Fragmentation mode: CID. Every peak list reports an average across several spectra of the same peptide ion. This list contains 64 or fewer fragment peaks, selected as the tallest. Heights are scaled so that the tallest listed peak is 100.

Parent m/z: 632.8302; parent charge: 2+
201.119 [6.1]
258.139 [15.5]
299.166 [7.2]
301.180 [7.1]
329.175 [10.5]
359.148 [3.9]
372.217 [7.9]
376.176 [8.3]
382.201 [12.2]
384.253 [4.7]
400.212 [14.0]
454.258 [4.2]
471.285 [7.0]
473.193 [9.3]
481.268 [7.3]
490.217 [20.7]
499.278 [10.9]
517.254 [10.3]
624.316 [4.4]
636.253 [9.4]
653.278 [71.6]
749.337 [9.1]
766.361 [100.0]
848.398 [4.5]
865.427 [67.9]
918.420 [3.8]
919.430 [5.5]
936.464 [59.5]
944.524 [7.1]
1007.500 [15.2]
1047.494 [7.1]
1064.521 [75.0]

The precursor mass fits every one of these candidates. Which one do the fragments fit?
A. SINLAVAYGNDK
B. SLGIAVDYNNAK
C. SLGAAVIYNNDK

C, i.e. SLGAAVIYNNDK. Matched b and y ions by option: 5 for A, 5 for B and 13 for C.

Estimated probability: 99%
Peaks accounted for:
201.12: b_2
258.14: b_3
299.17: internal-GAAV
301.18: a_4
329.18: b_4
359.15: y_3-17
372.22: a_5
376.18: y_3
382.20: b_5-18
400.21: b_5
471.29: a_6
473.19: y_4-17
481.27: b_6-18
490.22: y_4
499.28: b_6
636.25: y_5-17
653.28: y_5
749.34: y_6-17
766.36: y_6
848.40: y_7-17
865.43: y_7
919.43: y_8-17
936.46: y_8
1007.50: y_9
1047.49: y_10-17
1064.52: y_10